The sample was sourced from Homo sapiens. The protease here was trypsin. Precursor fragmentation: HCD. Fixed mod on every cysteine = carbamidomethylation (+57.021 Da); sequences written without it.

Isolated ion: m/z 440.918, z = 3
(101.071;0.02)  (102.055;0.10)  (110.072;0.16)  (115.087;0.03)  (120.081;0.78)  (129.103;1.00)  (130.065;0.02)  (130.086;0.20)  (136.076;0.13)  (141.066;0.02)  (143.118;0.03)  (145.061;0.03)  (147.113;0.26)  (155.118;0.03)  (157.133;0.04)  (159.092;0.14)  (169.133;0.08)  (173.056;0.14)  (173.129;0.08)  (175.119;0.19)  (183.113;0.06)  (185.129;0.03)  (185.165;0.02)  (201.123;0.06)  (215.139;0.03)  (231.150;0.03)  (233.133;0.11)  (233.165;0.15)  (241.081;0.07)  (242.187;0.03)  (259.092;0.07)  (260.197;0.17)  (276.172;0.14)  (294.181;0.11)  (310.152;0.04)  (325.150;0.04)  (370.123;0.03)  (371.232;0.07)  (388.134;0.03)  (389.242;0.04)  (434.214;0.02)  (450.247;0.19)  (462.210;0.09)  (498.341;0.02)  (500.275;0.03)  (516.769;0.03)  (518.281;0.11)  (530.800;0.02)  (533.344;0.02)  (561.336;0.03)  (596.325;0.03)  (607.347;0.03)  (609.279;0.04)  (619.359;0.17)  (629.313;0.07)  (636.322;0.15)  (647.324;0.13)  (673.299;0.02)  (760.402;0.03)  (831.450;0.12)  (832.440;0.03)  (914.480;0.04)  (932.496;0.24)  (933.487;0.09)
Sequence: LFKTALEEEIK (fair) / LFKTALQ[Deamidated]EEIK (speculative)
More than one peptide fits the precursor and some of the fragments.
Neutral mass: 1319.732 Da
Assigned peaks, taking the likeliest candidate:
* 147.113 = y1
* 260.197 = y2
* 389.242 = y3
* 518.281 = y4
* 647.324 = y5
* 760.402 = y6
* 831.450 = y7
* 530.800 = y9^2
* 561.336 = b5
* 932.496 = b8
* 129.103 = y1-18
* 130.086 = y1-17
* 242.187 = y2-18
* 371.232 = y3-18
* 500.275 = y4-18
* 629.313 = y5-18
* 914.480 = y8-18
* 233.165 = a2
* 533.344 = a5
* 370.123 = EEE-18 internal
* 388.134 = EEE internal
* 102.055 = Imm-E
* 120.081 = Imm-F